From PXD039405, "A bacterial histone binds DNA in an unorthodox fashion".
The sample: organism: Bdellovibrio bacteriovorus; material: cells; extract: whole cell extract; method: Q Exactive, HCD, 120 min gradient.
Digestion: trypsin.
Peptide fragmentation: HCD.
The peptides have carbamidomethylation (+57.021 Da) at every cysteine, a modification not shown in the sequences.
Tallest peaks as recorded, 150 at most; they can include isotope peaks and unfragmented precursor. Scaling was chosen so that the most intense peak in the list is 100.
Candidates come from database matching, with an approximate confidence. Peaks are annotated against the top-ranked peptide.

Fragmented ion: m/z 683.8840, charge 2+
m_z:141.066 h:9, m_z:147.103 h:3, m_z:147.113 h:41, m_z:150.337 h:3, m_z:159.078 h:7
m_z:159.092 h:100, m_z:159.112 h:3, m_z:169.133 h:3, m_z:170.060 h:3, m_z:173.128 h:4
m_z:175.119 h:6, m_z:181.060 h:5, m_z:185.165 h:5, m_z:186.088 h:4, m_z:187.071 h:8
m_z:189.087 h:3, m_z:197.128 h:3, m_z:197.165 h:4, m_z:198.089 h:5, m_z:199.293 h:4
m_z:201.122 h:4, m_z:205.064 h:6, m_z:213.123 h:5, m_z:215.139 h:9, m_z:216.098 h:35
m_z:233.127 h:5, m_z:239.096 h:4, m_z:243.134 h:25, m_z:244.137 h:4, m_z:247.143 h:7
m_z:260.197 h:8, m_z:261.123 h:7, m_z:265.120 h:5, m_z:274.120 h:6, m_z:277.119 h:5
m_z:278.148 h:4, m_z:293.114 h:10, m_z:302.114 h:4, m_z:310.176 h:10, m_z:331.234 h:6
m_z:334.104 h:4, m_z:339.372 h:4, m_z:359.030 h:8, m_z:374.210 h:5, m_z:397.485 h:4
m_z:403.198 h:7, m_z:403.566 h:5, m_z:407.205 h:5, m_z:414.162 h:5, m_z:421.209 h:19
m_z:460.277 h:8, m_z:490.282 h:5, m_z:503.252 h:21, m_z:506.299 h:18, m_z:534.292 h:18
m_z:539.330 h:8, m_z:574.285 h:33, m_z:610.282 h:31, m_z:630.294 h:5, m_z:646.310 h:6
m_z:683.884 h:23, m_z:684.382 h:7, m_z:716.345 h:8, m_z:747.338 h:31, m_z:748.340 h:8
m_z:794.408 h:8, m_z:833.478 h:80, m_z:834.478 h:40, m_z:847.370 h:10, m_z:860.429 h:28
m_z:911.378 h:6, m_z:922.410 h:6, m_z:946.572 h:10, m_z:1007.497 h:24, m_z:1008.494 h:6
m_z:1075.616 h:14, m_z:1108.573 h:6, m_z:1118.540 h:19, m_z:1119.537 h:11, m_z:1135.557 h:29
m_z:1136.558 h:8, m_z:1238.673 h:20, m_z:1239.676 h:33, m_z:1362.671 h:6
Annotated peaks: y1 +K (147.11), y2 +I (260.20), y3 +A (331.23), y4 +E (460.28), y7 +PYI (833.48), y10 +YEI (1238.67), b3 +KYE (421.21), b4 +I (534.29), b6 +PY (794.41), b3-H2O (403.20), a4 (506.30), prec++ (683.88), int IPY (374.21), int YEIP (503.25), int PYIEA (574.29), prec++ M+1 (684.38), y7 M+1 (834.48)
Match: KYEIPYIEAIK
Confidence in the match: high, 99%
Other possibilities: none found
Molecular formula: C66H103N13O18
Calculated monoisotopic mass: 1365.7544 Da
Intensity explained: 34%
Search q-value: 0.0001
Protein: Pilus assembly protein PilM (B9G79_10940, A0A1Z3N9A0)
Measured neutral mass: 1365.753 Da
Order not fixed by the main ion series: Y2-E3, P5-Y6